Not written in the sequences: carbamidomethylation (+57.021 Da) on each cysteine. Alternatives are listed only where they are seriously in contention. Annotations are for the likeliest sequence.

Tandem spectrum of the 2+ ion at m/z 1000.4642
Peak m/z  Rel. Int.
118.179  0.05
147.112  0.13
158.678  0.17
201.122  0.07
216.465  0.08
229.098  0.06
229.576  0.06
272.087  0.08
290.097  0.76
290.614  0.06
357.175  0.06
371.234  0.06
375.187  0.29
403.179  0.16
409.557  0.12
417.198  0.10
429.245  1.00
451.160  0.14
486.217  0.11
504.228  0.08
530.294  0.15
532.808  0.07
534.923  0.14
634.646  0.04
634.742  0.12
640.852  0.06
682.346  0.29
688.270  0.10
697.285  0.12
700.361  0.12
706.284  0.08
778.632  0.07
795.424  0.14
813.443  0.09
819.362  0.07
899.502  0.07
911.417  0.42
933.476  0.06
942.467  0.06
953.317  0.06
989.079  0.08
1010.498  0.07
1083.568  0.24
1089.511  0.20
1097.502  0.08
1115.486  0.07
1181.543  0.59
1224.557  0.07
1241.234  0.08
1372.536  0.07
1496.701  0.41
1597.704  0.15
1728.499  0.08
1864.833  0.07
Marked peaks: 147.112: y1 +K; 429.245: y4 +PNA; 530.294: y5 +T; 697.285: y6 +S(+79.97); 911.417: y8 +LT; 1010.498: y9 +V; 1181.543: y11 +GN; 1496.701: y14 +SDL; 290.097: b3 +SSD; 403.179: b4 +I; 504.228: b5 +T; 706.284: b7 +SD; 819.362: b8 +L; 1089.511: b11 +GNV; 201.122: y2-NH3; 700.361: y7-H3PO4; 813.443: y8-H3PO4; 1083.568: y11-H3PO4; 272.087: b3-H2O; 486.217: b5-H2O; 688.270: b7-H2O; 375.187: a4; 417.198: SDIT internal
Likeliest peptide: SSDITSDLGNVLTS(+79.97)TPNAK
Posterior probability: 0.90
Other contenders: SSDITSDLGNVLTST(+79.97)PNAK, probability 0.10
Same sequence; the site is what is uncertain.
Modifications: phosphorylation on S14; Chemical formula: C79H135N22O36P; Theoretical neutral mass: 1998.9147 Da; Error: -0.4 ppm; Residues whose order the peaks leave open: S1-D3, S6-D7, G9-N10, L12-T13, P16-A18

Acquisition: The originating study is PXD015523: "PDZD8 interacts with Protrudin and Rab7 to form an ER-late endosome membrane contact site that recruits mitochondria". The material is from Homo sapiens. Conditions of this sample: strain: HCT116; material: cells; treatment: DSP crosslinking; extract: immunoprecipitation, on-bead tryptic digest. The digesting enzyme was trypsin. Note that the instrument was Q Exactive Plus. Fragments with a clear isotope pattern were recalculated as singly charged ions.